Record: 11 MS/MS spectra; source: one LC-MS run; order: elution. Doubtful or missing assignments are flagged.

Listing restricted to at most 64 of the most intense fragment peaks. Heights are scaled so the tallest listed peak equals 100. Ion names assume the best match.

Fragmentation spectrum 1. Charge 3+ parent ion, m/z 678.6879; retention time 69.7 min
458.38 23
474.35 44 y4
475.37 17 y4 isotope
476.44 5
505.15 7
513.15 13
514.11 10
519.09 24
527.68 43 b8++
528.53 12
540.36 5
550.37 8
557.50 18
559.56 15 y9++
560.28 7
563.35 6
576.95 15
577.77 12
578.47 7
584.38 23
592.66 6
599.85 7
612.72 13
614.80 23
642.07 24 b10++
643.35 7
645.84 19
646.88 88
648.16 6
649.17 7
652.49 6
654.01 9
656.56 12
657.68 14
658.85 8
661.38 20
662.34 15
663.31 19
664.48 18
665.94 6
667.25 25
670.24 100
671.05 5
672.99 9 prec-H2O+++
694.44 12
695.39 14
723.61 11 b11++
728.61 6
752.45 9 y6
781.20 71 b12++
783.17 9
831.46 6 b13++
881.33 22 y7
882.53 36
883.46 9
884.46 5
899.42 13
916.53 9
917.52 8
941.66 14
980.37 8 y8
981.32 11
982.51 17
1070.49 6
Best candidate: [TMT6plex]-GITIN[Deamidated]TSHVEYDTPTR, probability 25%; else [TMT6plex]-GITINTSHVEYDTPTR as its M+1 isotope, probability 15%
A deamidated peptide is hard to tell from a heavier isotope of the unmodified one.

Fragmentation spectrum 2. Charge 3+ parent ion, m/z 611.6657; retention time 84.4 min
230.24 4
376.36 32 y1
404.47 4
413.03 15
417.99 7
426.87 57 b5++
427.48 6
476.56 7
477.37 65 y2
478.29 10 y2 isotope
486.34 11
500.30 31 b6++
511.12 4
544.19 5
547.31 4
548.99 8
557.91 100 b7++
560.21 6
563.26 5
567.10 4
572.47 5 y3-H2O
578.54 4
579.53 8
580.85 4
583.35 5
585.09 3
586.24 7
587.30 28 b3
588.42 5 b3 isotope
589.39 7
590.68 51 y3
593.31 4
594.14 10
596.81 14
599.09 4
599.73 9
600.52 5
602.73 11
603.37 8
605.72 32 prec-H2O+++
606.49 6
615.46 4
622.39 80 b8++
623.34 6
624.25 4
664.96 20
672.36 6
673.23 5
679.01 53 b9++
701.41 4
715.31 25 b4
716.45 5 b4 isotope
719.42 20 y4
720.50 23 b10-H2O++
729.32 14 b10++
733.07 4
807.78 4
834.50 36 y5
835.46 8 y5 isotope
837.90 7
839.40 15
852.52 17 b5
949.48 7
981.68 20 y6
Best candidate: [TMT6plex]-LEN[Deamidated]QHFDEITK[TMT6plex], probability 70%; else [TMT6plex]-LENQ[Deamidated]HFDEITK[TMT6plex], probability 25%
The site of the modification is ambiguous.

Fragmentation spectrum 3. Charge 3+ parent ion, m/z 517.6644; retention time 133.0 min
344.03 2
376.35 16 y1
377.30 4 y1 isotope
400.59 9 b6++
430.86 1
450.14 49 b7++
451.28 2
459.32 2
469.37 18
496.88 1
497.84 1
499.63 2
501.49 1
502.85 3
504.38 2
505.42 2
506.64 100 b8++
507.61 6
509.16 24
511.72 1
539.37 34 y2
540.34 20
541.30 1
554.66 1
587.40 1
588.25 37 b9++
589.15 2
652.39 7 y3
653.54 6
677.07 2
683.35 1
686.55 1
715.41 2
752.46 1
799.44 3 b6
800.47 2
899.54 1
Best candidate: [TMT6plex]-SANIALVLYK[TMT6plex] as its M+1 isotope, probability 80%

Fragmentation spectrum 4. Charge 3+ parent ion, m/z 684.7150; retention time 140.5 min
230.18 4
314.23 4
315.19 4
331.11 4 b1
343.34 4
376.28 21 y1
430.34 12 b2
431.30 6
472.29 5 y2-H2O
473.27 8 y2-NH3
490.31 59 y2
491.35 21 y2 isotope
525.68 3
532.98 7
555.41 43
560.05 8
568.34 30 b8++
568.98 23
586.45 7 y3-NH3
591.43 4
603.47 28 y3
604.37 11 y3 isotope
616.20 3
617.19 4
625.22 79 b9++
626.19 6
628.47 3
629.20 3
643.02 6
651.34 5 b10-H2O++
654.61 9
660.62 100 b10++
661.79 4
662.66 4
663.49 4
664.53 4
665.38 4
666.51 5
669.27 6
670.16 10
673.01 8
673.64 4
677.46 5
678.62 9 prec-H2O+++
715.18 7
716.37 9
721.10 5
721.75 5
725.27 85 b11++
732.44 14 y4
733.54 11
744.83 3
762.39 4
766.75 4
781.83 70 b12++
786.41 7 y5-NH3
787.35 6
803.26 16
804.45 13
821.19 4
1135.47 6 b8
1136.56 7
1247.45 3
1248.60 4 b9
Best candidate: [TMT6plex]-TVPM[Oxidation]FNEALAELNK[TMT6plex] as its M+1 isotope, probability 98%

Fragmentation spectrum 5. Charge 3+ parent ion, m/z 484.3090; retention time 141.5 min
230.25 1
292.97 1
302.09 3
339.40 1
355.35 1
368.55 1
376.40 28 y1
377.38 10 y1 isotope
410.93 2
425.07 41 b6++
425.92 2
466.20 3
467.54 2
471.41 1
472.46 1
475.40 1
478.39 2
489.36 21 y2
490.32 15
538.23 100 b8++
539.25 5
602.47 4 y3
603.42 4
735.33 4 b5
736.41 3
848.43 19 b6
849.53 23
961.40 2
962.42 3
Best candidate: [TMT6plex]-DLGYGLLLK[TMT6plex] as its M+1 isotope, probability 99%

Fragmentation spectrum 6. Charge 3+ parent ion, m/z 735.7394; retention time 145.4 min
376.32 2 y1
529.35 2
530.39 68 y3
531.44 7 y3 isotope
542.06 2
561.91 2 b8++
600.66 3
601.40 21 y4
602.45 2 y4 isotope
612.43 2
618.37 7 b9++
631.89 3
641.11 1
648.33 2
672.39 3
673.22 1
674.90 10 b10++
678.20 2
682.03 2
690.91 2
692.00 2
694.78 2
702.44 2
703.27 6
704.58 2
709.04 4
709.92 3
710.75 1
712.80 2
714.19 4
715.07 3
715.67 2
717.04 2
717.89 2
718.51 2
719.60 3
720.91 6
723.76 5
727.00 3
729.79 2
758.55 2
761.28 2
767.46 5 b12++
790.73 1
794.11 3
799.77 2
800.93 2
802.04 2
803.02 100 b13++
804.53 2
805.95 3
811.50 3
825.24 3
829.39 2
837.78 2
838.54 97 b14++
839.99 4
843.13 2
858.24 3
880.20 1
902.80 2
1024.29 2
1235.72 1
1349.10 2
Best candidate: [TMT6plex]-YN[Deamidated]GLPSMEILGQAAPGK[TMT6plex], probability 90%

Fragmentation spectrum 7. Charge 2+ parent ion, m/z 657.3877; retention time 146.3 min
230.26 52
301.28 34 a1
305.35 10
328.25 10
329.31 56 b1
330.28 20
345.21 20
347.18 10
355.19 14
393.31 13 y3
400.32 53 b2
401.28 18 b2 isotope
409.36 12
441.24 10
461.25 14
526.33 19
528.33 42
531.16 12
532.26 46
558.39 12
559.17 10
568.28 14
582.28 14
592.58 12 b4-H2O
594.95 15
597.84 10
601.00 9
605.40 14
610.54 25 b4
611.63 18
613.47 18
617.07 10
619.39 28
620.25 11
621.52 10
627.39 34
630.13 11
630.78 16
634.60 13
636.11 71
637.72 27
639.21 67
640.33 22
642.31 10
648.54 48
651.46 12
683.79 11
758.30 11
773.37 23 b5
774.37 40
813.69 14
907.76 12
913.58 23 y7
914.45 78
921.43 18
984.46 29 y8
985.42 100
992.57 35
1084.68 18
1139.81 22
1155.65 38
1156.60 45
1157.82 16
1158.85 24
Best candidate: [TMT6plex]-VAPLYFAFR as its M+1 isotope, probability 95%

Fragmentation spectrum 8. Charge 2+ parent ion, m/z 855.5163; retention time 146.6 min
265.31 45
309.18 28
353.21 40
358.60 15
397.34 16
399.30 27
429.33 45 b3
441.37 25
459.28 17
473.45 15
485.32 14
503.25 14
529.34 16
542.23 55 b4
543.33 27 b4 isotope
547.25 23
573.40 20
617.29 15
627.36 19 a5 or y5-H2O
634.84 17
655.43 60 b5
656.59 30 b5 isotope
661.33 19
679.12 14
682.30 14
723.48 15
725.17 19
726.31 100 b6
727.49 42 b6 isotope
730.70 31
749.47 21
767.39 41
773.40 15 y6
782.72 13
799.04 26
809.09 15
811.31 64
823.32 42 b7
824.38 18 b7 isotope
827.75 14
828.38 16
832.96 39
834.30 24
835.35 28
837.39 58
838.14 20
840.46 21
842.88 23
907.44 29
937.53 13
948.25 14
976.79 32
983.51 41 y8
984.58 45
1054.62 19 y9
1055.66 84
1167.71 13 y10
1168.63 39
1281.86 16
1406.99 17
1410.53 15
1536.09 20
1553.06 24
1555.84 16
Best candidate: [TMT6plex]-AGALIAPIQIVEER as its M+1 isotope, probability 98%

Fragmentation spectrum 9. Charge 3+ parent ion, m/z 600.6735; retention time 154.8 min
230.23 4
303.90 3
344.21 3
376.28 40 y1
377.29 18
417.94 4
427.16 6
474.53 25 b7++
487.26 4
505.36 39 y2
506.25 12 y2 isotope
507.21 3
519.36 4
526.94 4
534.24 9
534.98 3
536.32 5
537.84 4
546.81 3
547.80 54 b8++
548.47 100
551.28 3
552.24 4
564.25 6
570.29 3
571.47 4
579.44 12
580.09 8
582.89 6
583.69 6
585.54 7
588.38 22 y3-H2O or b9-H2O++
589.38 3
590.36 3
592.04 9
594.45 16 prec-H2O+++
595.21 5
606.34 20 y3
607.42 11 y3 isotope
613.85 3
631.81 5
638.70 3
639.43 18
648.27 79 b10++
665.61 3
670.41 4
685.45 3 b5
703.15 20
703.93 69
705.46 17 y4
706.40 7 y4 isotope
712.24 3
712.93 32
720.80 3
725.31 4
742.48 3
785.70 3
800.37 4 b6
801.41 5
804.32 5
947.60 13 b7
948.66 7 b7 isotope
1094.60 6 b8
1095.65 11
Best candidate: [TMT6plex]-DGVIADFFVTEK[TMT6plex] as its M+1 isotope, probability 99%

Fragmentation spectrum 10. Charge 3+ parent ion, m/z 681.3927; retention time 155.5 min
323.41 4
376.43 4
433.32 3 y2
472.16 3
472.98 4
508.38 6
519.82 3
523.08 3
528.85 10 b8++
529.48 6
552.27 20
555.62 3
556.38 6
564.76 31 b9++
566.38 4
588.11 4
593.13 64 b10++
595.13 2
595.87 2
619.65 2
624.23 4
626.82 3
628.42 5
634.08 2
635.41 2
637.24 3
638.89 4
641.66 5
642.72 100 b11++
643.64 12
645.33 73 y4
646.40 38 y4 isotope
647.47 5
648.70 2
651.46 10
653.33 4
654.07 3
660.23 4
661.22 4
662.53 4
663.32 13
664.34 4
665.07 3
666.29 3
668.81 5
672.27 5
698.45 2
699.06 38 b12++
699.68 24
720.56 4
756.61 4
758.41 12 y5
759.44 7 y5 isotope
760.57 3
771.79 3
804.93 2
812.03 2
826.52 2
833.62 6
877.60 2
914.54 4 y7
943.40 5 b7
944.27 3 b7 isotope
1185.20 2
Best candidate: [TMT6plex]-EAGIDEVIAGVLPDGK[TMT6plex] as its M+1 isotope, probability 90%

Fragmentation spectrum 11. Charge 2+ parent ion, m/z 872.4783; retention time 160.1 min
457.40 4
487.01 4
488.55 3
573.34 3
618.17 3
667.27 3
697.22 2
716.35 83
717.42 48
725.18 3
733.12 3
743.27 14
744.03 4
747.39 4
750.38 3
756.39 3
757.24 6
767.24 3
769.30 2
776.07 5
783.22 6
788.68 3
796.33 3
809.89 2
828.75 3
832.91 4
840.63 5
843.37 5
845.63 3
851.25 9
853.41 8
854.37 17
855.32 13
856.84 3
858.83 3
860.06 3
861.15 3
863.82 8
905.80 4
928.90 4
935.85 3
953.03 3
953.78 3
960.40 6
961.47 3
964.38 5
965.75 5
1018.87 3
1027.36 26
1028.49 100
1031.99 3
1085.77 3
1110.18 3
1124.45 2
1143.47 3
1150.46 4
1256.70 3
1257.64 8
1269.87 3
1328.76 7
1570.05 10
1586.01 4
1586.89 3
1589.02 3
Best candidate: unknown

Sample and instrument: The digesting enzyme was trypsin. Note that the data were acquired on Orbitrap Fusion Lumos with CID fragmentation. Expect fragment mass errors of up to 0.5 m/z.